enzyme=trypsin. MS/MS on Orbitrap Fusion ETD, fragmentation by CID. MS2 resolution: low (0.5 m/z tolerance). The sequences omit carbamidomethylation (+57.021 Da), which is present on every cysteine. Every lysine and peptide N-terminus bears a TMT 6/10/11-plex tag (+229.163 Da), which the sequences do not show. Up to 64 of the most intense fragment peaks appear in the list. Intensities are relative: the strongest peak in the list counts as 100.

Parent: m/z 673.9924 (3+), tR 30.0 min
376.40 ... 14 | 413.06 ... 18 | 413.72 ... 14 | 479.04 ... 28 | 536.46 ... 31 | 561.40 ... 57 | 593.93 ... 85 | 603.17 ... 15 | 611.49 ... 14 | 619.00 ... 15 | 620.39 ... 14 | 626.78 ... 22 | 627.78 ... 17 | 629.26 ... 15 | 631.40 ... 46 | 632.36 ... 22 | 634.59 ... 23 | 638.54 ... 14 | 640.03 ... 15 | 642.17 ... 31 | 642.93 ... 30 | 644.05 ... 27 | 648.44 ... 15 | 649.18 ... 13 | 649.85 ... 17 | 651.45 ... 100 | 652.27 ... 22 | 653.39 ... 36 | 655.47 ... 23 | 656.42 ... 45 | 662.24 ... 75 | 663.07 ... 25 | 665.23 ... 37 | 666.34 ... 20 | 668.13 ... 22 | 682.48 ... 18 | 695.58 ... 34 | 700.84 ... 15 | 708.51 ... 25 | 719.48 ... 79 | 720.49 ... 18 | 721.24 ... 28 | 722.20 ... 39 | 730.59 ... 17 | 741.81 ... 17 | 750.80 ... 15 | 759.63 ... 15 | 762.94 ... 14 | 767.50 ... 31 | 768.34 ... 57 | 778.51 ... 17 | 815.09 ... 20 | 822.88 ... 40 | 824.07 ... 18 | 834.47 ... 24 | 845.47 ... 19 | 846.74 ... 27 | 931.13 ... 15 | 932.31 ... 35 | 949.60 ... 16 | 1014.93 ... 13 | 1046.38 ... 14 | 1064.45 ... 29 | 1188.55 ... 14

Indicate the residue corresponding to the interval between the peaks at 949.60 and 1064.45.
A residue mass of 115.03, that of aspartate (D), matches the observed gap of 114.85.

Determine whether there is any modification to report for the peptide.
No modification to report.

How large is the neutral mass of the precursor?
(m/z − 1.00728) × 3 = 2018.955 Da.

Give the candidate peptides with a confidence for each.
* MAAQHGMDDDGTGQK 99%

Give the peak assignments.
[(376.40, "y1+"), (479.04, "b7++"), (536.46, "b8++"), (561.40, "y3+"), (593.93, "b9++"), (626.78, "y10++"), (631.40, "b4+"), (632.36, "b4+ 13C"), (651.45, "b10++"), (662.24, "y4+"), (663.07, "y4+ 13C"), (668.13, "p-H2O+++"), (695.58, "y11++"), (719.48, "y5+"), (720.49, "y5+ 13C"), (730.59, "b12++"), (759.63, "y12++"), (768.34, "b5+"), (822.88, "b14++"), (834.47, "y6+"), (949.60, "y7+"), (1064.45, "y8+")]

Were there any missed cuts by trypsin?
No missed cleavages.

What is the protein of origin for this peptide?
Gelsolin (GSN, P06396), residues 433 to 447.